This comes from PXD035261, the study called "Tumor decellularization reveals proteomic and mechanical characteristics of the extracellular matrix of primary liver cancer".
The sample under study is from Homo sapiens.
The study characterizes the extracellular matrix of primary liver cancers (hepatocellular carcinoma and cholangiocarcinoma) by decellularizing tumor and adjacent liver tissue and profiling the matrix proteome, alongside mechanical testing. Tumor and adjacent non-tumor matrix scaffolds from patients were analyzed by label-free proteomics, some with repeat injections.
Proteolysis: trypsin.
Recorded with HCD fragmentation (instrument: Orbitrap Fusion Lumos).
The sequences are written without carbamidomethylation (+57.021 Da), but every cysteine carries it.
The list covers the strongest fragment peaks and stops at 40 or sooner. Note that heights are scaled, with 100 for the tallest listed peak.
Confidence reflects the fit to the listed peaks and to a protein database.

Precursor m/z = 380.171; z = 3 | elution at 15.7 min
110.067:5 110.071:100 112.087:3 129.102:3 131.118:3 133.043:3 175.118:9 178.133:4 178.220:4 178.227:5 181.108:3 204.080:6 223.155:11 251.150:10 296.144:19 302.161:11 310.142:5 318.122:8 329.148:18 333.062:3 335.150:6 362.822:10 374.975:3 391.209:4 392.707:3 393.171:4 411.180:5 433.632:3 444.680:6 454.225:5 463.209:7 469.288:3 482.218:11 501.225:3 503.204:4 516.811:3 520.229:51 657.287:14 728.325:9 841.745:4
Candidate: HLCAHGQCR
How sure: 99%
PTMs: only the fixed ones | Elemental formula: C44H71N19O13S2 | Calculated monoisotopic mass: 1137.4920 Da | Matched intensity: 74% | Organism: Homo sapiens | Measured neutral mass: 1137.491 Da
Identified fragments:
  110.071 imm. H
  112.087 imm. R-17
  133.043 imm. C(cam)
  175.118 y1
  223.155 a2
  251.150 b2
  310.142 b5^2+
  318.122 y2-17
  329.148 y5^2+
  335.150 y2
  393.171 b3-18
  411.180 b3
  444.680 y7^2+
  454.225 a4
  463.209 y3
  482.218 b4
  501.225 y8^2+
  503.204 y4-17
  520.229 y4
  657.287 y5
  728.325 y6